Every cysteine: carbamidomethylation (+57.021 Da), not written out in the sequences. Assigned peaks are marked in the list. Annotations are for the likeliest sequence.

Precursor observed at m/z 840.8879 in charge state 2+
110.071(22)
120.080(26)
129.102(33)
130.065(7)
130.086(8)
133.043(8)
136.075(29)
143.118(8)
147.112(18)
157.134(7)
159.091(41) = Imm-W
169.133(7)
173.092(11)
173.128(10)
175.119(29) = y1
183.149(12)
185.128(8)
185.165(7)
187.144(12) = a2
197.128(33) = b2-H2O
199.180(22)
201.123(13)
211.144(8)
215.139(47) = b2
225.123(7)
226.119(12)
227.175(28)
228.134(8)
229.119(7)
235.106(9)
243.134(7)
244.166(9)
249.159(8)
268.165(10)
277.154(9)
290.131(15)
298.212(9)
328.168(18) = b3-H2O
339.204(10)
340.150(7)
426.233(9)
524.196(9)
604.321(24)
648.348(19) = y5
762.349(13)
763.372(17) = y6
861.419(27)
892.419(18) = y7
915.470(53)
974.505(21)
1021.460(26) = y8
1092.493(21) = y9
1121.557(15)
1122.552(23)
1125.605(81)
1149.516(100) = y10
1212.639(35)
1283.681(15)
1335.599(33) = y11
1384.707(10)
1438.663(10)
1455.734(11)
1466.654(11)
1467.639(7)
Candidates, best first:
* LTMWGAEEDQTMLR, 99%
Monoisotopic mass: 1679.7647 Da | Precursor mass error: -2.1 ppm | Bond coverage: 9 of 13

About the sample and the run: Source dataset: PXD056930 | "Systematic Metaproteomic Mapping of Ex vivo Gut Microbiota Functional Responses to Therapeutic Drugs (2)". The proteins were cleaved with trypsin. Data were collected with HCD fragmentation on Orbitrap Exploris 480.